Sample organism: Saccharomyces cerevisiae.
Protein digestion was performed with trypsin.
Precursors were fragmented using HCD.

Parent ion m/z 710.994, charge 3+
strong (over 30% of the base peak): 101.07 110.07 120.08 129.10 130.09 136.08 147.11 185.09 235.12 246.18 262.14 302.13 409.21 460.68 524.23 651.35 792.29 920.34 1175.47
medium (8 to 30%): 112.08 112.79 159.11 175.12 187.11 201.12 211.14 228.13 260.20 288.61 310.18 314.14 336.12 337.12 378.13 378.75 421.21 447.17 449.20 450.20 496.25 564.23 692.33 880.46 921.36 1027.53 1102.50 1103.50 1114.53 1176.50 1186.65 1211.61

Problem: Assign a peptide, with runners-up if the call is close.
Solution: HGHN(+0.98)ETDQPSFTQPLMYK (prob. 0.95)

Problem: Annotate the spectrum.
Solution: immonium Q at 101.07, immonium H at 110.07, immonium F at 120.08, y1-18 at 129.10, y1-17 at 130.09, immonium Y at 136.08, y1 at 147.11, int PS at 185.09, int PL at 211.14, b5^2 at 288.61, y2 at 310.18, b3-18 at 314.14, b4 at 447.17, b8^2 at 460.68, y5 at 651.35, b7 at 792.29, y7 at 880.46, b8 at 920.34, y8 at 1027.53, y10 at 1211.61

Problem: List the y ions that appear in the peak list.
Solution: y1, y2, y5, y7, y8 and y10.

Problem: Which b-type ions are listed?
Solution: b4, b5, b7 and b8.

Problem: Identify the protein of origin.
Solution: 2-oxoglutarate dehydrogenase, mitochondrial (KGD1, P20967), residues 506 to 523.